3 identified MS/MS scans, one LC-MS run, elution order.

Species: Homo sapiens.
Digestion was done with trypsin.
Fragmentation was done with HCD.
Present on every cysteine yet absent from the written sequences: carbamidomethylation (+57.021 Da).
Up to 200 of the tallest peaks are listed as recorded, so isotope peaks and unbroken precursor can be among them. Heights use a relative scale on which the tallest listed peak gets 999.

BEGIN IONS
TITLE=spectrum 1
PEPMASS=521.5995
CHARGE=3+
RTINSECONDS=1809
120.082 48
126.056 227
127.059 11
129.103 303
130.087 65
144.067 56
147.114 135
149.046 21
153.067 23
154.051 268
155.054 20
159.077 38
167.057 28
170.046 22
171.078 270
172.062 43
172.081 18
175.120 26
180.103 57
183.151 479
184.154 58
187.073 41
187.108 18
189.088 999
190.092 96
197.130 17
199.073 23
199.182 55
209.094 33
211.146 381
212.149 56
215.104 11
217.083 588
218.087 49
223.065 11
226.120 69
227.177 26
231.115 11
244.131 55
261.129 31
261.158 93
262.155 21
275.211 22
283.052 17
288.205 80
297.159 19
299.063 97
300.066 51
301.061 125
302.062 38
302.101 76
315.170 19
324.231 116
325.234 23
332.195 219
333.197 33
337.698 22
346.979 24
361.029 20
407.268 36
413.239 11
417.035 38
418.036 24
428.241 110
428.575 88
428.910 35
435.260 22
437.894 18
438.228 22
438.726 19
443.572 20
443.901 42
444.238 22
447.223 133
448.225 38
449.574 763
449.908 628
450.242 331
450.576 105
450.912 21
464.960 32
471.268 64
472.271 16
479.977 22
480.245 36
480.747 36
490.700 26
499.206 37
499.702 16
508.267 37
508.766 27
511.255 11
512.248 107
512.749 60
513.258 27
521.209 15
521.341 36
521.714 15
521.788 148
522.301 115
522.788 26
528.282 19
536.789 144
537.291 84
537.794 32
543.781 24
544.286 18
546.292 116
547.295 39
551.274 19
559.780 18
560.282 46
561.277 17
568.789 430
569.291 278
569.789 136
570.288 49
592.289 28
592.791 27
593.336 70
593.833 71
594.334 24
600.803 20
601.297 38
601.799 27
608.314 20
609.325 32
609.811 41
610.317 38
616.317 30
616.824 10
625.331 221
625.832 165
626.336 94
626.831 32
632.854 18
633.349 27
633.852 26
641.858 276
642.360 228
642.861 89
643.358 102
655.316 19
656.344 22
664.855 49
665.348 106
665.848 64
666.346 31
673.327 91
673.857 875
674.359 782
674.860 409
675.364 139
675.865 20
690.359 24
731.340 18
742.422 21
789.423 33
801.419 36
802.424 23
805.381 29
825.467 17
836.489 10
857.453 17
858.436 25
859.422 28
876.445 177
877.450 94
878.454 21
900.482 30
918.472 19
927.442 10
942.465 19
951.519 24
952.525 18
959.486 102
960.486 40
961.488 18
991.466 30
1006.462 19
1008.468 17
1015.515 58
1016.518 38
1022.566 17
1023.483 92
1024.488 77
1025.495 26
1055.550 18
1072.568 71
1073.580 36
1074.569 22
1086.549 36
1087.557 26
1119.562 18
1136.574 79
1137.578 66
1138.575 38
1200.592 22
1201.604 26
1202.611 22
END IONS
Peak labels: 147.11 -> y1 +K, 261.16 -> y2 +N, 332.20 -> y3 +A, 447.22 -> y4 +D, 546.29 -> y5 +V, 337.70 -> y6 2+ +K, 789.42 -> y7 +D, 876.45 -> y8 +S, 1023.48 -> y9 +M(+15.99), 512.25 -> y9 2+, 1136.57 -> y10 +L, 568.79 -> y10 2+, 625.33 -> y11 2+ +L, 673.86 -> y12 2+ +P, 449.57 -> y12 3+, 217.08 -> b2 +SE, 129.10 -> y1-H2O, 130.09 -> y1-NH3, 244.13 -> y2-NH3, 315.17 -> y3-NH3, 528.28 -> y5-H2O, 858.44 -> y8-H2O, 859.42 -> y8-NH3, 959.49 -> y9-CH4SO, 1006.46 -> y9-NH3, 480.25 -> y9-CH4SO 2+, 1072.57 -> y10-CH4SO, 536.79 -> y10-CH4SO 2+, 559.78 -> y10-H2O 2+, 593.34 -> y11-CH4SO 2+, 641.86 -> y12-CH4SO 2+, 664.86 -> y12-H2O 2+, 665.35 -> y12-NH3 2+, 199.07 -> b2-H2O, 189.09 -> a2, 159.08 -> internal DA-CO, 183.15 -> internal PL-CO, 187.07 -> internal DA, 187.11 -> internal VD-CO, 199.18 -> internal LL-CO, 211.15 -> internal PL, 215.10 -> internal VD, 227.18 -> internal LL, 261.13 -> internal LM(+15.99), 324.23 -> internal PLL, 471.27 -> internal PLLM(+15.99), 673.33 -> internal PLLM(+15.99)SD, 184.15 -> internal PL-CO M+1, 190.09 -> a2 M+1, 212.15 -> internal PL M+1, 218.09 -> b2 M+1, 325.23 -> internal PLL M+1, 333.20 -> y3 M+1, 448.23 -> y4 M+1, 449.91 -> y12 3+ M+1, 450.24 -> y12 3+ M+2, 450.58 -> y12 3+ M+3, 472.27 -> internal PLLM(+15.99) M+1, 480.75 -> y9-CH4SO 2+ M+1, 512.75 -> y9 2+ M+1, 537.29 -> y10-CH4SO 2+ M+1, 537.79 -> y10-CH4SO 2+ M+2, 547.30 -> y5 M+1, 569.29 -> y10 2+ M+1, 569.79 -> y10 2+ M+2, 570.29 -> y10 2+ M+3, 593.83 -> y11-CH4SO 2+ M+1, 594.33 -> y11-CH4SO 2+ M+2, 625.83 -> y11 2+ M+1, 626.34 -> y11 2+ M+2, 642.36 -> y12-CH4SO 2+ M+1, 642.86 -> y12-CH4SO 2+ M+2, 643.36 -> y12-CH4SO 2+ M+3, 665.85 -> y12-NH3 2+ M+1, 666.35 -> y12-NH3 2+ M+2, 674.36 -> y12 2+ M+1, 674.86 -> y12 2+ M+2, 675.36 -> y12 2+ M+3, 877.45 -> y8 M+1, 878.45 -> y8 M+2, 960.49 -> y9-CH4SO M+1, 961.49 -> y9-CH4SO M+2, 1024.49 -> y9 M+1, 1025.50 -> y9 M+2, 1073.58 -> y10-CH4SO M+1, 1137.58 -> y10 M+1, 1138.58 -> y10 M+2
Interpretation: SEPLLM(+15.99)SDKVDANK
Posterior probability: 0.99
Close rivals: nothing close
Monoisotopic mass: 1561.7658 Da
From protein: Protocadherin gamma-A5 (PCDHGA5, Q9Y5G8)
Residues: 788-801
Residues whose order the peaks leave open: S1-E2

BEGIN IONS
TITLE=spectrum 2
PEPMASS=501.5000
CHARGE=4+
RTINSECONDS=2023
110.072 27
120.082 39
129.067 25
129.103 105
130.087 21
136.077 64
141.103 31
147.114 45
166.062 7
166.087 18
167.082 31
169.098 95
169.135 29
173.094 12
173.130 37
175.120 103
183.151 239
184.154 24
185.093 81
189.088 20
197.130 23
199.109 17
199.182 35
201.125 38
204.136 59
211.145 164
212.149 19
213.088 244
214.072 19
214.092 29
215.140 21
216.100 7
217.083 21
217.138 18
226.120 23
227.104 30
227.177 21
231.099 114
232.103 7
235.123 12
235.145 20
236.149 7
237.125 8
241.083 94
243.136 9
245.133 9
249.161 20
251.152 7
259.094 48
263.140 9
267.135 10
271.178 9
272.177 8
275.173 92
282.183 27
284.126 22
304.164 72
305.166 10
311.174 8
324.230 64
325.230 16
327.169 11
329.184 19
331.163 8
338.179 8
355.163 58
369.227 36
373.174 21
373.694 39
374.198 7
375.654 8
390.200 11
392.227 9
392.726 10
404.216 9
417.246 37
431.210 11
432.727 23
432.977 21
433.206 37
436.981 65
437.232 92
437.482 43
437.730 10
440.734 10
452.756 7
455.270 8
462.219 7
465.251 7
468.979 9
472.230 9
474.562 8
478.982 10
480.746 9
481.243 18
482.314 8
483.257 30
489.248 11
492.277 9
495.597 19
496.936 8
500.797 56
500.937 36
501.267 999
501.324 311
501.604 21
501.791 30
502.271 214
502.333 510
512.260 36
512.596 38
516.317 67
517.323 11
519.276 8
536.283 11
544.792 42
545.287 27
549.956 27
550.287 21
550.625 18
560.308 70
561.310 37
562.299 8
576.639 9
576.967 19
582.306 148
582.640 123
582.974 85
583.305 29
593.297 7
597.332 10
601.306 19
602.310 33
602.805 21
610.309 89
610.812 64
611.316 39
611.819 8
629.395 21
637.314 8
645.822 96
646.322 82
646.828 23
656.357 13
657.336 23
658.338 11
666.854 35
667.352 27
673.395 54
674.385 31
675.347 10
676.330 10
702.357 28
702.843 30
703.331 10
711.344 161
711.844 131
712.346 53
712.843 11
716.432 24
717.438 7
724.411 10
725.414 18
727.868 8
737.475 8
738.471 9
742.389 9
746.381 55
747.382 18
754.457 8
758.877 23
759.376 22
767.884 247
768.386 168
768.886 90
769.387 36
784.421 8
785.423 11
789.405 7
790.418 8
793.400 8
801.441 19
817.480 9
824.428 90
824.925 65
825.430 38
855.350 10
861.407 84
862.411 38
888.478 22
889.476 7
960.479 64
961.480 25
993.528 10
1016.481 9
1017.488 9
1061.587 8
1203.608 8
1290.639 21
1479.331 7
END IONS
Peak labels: 175.12 -> y1 +R, 304.16 -> y2 +E, 433.21 -> y3 +E, 675.35 -> y5 +NK, 338.18 -> y5 2+, 746.38 -> y6 +A, 373.69 -> y6 2+, 861.41 -> y7 +D, 431.21 -> y7 2+, 960.48 -> y8 +V, 480.75 -> y8 2+, 544.79 -> y9 2+ +K, 1203.61 -> y10 +D, 602.31 -> y10 2+, 1290.64 -> y11 +S, 645.82 -> y11 2+, 711.34 -> y12 2+ +M, 474.56 -> y12 3+, 767.88 -> y13 2+ +L, 512.26 -> y13 3+, 824.43 -> y14 2+ +L, 549.96 -> y14 3+, 436.98 -> y15 4+ +P, 259.09 -> b2 +(+42.01)-SE, 657.34 -> y5-H2O, 472.23 -> y8-NH3 2+, 536.28 -> y9-NH3 2+, 593.30 -> y10-H2O 2+, 637.31 -> y11-NH3 2+, 758.88 -> y13-H2O 2+, 241.08 -> b2-H2O, 231.10 -> a2, 324.23 -> internal PLL, 331.16 -> internal SDK, 455.27 -> internal PLLM, 232.10 -> a2 M+1, 305.17 -> y2 M+1, 325.23 -> internal PLL M+1, 374.20 -> y6 2+ M+1, 437.23 -> y15 4+ M+1, 437.48 -> y15 4+ M+2, 437.73 -> y15 4+ M+3, 512.60 -> y13 3+ M+1, 550.29 -> y14 3+ M+1, 550.63 -> y14 3+ M+2, 646.32 -> y11 2+ M+1, 646.83 -> y11 2+ M+2, 658.34 -> y5-H2O M+1, 711.84 -> y12 2+ M+1, 712.35 -> y12 2+ M+2, 712.84 -> y12 2+ M+3, 747.38 -> y6 M+1, 759.38 -> y13-H2O 2+ M+1, 768.39 -> y13 2+ M+1, 768.89 -> y13 2+ M+2, 769.39 -> y13 2+ M+3, 824.93 -> y14 2+ M+1, 825.43 -> y14 2+ M+2, 862.41 -> y7 M+1, 961.48 -> y8 M+1
Interpretation: (+42.01)-SEPLLMSDKVDANKEER
Posterior probability: 0.99
Close rivals: nothing close
Monoisotopic mass: 2001.9677 Da
From protein: Protocadherin gamma-A5 (PCDHGA5, Q9Y5G8)
Residues: 788-804
Residues whose order the peaks leave open: S1-E2, N13-K14

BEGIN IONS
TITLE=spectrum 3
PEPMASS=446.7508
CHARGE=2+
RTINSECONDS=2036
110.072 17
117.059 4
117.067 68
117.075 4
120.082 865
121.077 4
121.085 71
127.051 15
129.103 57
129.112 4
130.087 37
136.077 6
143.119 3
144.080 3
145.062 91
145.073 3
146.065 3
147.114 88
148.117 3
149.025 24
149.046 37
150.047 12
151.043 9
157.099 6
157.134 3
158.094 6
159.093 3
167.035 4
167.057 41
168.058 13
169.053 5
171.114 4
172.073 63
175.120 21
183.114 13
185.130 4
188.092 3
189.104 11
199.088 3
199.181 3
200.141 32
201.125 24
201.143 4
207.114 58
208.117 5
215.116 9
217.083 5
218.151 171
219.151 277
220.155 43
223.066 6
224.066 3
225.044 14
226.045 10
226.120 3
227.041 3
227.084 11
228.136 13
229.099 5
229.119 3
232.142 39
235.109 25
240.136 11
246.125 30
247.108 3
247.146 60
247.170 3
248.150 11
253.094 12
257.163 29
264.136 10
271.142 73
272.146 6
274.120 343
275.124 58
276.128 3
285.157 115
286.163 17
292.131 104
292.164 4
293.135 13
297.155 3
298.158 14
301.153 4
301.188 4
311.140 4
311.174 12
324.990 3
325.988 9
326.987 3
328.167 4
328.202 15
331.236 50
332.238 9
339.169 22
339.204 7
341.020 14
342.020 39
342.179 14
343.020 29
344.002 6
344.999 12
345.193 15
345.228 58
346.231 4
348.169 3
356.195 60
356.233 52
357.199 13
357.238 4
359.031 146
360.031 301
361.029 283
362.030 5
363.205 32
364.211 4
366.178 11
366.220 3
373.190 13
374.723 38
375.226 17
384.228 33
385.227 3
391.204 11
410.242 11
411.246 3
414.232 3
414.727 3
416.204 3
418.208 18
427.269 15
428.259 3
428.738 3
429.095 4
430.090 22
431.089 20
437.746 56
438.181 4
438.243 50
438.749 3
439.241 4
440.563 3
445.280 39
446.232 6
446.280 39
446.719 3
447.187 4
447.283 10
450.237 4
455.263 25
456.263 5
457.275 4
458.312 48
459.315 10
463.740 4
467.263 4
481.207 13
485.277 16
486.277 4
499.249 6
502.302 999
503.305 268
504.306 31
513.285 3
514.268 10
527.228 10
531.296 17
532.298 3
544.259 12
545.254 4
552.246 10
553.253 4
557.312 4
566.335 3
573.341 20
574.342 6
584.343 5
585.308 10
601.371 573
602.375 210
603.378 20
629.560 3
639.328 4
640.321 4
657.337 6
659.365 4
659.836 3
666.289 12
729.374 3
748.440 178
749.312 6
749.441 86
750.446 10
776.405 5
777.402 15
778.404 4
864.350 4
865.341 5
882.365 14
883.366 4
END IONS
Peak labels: 147.11 -> y1 +K, 218.15 -> y2 +A, 331.24 -> y3 +I, 502.30 -> y5 +GN, 601.37 -> y6 +V, 301.19 -> y6 2+, 748.44 -> y7 +F, 374.72 -> y7 2+, 145.06 -> b2 +GS, 292.13 -> b3 +F, 391.20 -> b4 +V, 129.10 -> y1-H2O, 130.09 -> y1-NH3, 200.14 -> y2-H2O, 201.13 -> y2-NH3, 427.27 -> y4-H2O, 485.28 -> y5-NH3, 584.34 -> y6-NH3, 127.05 -> b2-H2O, 274.12 -> b3-H2O, 373.19 -> b4-H2O, 544.26 -> b6-H2O, 657.34 -> b7-H2O, 117.07 -> a2, 264.14 -> a3, 363.21 -> a4, 437.75 -> parent-H2O 2+, 157.10 -> internal VG, 157.13 -> internal IA-CO, 172.07 -> internal GN, 185.13 -> internal IA, 207.11 -> internal SF-CO, 219.15 -> internal FV-CO, 228.14 -> internal NI, 235.11 -> internal SF, 247.15 -> internal FV, 271.14 -> internal VGN, 285.16 -> internal GNI, 356.20 -> internal GNIA, 384.23 -> internal VGNI, 418.21 -> internal FVGN, 120.08 -> immonium F, 121.09 -> immonium F M+1, 146.07 -> b2 M+1, 148.12 -> y1 M+1, 201.14 -> y2-H2O M+1, 208.12 -> internal SF-CO M+1, 220.16 -> internal FV-CO M+1, 248.15 -> internal FV M+1, 272.15 -> internal VGN M+1, 275.12 -> b3-H2O M+1, 276.13 -> b3-H2O M+2, 286.16 -> internal GNI M+1, 293.14 -> b3 M+1, 332.24 -> y3 M+1, 357.20 -> internal GNIA M+1, 364.21 -> a4 M+1, 375.23 -> y7 2+ M+1, 385.23 -> internal VGNI M+1, 438.24 -> parent-H2O 2+ M+1, 438.75 -> parent-H2O 2+ M+2, 486.28 -> y5-NH3 M+1, 503.31 -> y5 M+1, 504.31 -> y5 M+2, 602.38 -> y6 M+1, 603.38 -> y6 M+2, 749.44 -> y7 M+1, 750.45 -> y7 M+2
Interpretation: GSFVGNIAK
Posterior probability: 0.90
Close rivals: GSFVGNLAK (prob. 0.10)
Mass alone cannot separate the I and L versions.
Monoisotopic mass: 891.4814 Da
Residues whose order the peaks leave open: G1-S2, G5-N6